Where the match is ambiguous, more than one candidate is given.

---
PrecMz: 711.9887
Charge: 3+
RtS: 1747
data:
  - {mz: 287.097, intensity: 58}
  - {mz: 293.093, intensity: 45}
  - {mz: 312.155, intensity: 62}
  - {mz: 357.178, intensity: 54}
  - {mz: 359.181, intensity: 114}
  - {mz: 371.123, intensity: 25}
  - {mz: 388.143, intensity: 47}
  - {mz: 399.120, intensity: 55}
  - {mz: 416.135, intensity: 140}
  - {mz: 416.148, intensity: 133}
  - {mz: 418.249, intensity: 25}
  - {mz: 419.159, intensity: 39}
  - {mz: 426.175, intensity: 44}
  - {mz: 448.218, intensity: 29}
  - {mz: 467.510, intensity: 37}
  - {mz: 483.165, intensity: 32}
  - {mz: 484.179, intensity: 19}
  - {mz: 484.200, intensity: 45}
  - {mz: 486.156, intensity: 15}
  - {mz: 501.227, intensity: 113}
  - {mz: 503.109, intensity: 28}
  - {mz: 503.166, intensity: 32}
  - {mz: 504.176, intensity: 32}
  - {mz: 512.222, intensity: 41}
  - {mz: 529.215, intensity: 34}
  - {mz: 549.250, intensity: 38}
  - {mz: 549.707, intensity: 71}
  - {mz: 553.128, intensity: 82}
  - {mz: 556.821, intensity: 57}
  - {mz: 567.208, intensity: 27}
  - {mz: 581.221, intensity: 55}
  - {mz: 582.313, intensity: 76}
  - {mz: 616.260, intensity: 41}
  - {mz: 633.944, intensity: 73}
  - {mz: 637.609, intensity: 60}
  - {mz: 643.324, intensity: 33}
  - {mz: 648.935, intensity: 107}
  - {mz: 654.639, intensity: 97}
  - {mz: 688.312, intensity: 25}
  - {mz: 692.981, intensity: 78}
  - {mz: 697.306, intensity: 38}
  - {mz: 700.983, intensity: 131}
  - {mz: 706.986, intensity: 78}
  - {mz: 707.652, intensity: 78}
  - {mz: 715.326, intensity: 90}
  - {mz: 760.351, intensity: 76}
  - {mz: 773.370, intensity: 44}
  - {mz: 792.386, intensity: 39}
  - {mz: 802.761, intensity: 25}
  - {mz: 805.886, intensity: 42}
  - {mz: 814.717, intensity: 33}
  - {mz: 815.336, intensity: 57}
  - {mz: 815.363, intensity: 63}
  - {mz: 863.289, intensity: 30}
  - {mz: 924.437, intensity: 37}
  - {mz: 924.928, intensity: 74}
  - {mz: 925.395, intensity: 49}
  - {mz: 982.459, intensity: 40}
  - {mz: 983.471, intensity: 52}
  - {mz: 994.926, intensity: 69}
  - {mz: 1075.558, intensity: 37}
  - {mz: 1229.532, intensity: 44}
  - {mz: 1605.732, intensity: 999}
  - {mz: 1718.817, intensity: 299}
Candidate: GDNEISVDANRGDELGDMAR (prob. 0.90)
Mass error: +2.3 ppm
Share of listed intensity explained: 44%
Backbone bonds with an ion: 8 of 19
Source protein: Methyl-accepting chemotaxis protein (CCNA_03247, A0A0H3CEE6)
Protein positions: 232-251
Protein's organism: Caulobacter vibrioides
Measured neutral mass: 2132.944 Da
Identified fragments:
| m/z | ion |
|---|---|
| 549.250 | y5 |
| 1605.732 | y15 |
| 1718.817 | y16 |
| 924.437 | y17^2 |
| 654.639 | y18^3 |
| 692.981 | y19^3 |
| 287.097 | b3 |
| 416.135 | b4 |
| 529.215 | b5 |
| 616.260 | b6 |
| 715.326 | b7 |
| 773.370 | y7-18 |
| 399.120 | b4-17 |
| 697.306 | b7-18 |
| 357.178 | internal NEI |

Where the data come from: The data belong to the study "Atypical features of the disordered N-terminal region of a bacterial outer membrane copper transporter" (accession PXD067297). The sample derives from Caulobacter vibrioides NA1000. Experimental condition: strain: NA1000; medium: PYE. The enzyme used for digestion was trypsin. The mass spectrometer used for acquisition was timsTOF Pro.